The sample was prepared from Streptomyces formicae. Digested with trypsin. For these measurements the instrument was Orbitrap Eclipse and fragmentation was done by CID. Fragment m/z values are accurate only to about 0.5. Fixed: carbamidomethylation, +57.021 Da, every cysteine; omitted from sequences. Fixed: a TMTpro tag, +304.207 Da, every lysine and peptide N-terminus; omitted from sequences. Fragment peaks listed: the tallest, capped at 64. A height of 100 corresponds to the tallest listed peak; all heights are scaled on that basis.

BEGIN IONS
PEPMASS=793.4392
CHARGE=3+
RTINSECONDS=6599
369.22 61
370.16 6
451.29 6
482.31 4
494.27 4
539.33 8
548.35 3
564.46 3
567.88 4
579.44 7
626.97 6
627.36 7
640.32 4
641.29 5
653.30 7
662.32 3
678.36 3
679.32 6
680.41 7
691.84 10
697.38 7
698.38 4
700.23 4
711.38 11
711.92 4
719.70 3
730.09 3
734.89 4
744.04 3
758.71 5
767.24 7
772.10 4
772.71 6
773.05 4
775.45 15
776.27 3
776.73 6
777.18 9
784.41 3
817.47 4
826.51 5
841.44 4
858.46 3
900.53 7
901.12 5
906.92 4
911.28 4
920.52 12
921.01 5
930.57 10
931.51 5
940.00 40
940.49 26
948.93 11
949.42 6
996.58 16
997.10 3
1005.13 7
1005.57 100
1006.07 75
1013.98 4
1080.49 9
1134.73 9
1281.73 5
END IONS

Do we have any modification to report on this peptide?
None.

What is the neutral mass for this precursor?
It is 2377.296 Da, since (m/z − 1.00728) × 3 gives that value.

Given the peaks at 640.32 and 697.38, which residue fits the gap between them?
Gap: 57.06 | Match: glycine (G) | Residue mass: 57.02

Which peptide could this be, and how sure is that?
1. NVDALIGFFTGIEGTGLPPR [99%]

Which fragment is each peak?
- b17++, 1005.57
- y3+, 369.22
- b16-H2O++, 940.00
- y10+, 996.58
- b15++, 920.52
- b16++, 948.93
- b11-H2O++, 711.38
- b6+, 930.57
- b10++, 691.84
- y11-NH3+, 1080.49
- b8+, 1134.73
- b12++, 777.18
- y5+, 539.33
- y7-NH3+, 680.41
- y7+, 697.38
- y3+ iso1, 370.16
- y8+, 826.51
- b6+ iso1, 931.51
- b9+, 1281.73
- y6+, 640.32
- b5+, 817.47
- y4+, 482.31
- b13++, 841.44
- y7+ iso1, 698.38

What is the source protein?
Transcriptional regulator, TetR family (KY5_5070c, A0A291QEV0), residues 133 to 152.

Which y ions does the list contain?
y3, y4, y5, y6, y7, y8 and y10.